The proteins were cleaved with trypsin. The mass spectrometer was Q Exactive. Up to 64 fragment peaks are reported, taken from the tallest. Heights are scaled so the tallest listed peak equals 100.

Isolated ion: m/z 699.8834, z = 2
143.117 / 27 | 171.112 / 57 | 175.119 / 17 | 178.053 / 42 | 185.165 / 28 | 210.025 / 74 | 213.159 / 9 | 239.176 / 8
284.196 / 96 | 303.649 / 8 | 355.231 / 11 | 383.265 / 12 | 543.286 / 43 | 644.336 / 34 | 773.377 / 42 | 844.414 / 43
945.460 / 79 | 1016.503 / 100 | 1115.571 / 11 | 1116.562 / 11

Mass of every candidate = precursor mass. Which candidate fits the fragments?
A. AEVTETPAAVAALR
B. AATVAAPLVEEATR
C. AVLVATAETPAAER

Which one? C, AVLVATAETPAAER.

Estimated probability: 99%
Matched peaks: 1016.503: y10, 284.196: b3, 945.460: y9, 171.112: b2, 543.286: y5, 844.414: y8, 773.377: y7, 644.336: y6, 185.165: int. VL-28, 143.117: a2, 175.119: y1, 383.265: b4, 1115.571: y11, 213.159: int. VL